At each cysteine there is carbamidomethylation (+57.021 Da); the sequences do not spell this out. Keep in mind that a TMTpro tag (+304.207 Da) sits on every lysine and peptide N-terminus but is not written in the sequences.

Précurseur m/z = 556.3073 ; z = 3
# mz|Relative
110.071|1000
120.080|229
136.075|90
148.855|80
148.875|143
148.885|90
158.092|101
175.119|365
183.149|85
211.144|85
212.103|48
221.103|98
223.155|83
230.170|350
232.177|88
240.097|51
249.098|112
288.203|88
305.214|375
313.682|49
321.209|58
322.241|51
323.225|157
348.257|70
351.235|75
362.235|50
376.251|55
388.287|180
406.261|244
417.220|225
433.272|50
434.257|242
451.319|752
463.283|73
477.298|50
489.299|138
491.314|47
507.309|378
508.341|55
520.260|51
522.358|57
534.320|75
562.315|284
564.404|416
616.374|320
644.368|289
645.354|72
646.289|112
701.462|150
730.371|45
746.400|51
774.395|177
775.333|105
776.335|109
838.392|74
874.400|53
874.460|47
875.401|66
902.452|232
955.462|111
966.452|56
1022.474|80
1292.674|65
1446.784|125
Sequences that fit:
* EQM[+15.9949]EQHLK - 0.99
Modifications: oxidation on M3; Calculated monoisotopic mass: 1665.9005 Da; Intensity explained: 43%; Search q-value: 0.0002; Protein's organism: Mus musculus; Measured neutral mass: 1665.900 Da
Fragment matches: 451.319 -> y1, 564.404 -> y2, 701.462 -> y3, 351.235 -> y3^2+, 434.257 -> b1, 562.315 -> b2, 838.392 -> b4, 966.452 -> b5, 645.354 -> b3-CH4SO, 774.395 -> b4-CH4SO, 902.452 -> b5-CH4SO, 406.261 -> a1, 534.320 -> a2, 110.071 -> imm(H), 305.214 -> tag ion
Probable second peptide in the scan: TTHFVEGGDAGNR, charge 3, m/z 555.62; its peaks: 175.119 -> y1, 417.220 -> y4, 507.309 -> b2, 644.368 -> b3, 646.289 -> y7, 775.333 -> y8, 874.400 -> y9

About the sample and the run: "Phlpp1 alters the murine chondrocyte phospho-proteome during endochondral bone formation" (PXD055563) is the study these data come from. The sample was prepared from Mus musculus. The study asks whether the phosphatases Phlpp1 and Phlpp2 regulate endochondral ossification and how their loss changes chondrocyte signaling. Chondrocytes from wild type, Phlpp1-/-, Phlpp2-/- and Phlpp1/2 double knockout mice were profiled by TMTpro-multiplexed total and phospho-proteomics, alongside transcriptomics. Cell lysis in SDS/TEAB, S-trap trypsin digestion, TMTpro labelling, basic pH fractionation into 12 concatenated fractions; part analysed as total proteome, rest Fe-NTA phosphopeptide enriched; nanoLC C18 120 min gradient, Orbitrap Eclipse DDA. Sample details: material: chondrocytes; extract: total protein (unenriched); fraction: 07. Proteins were cut into peptides with trypsin.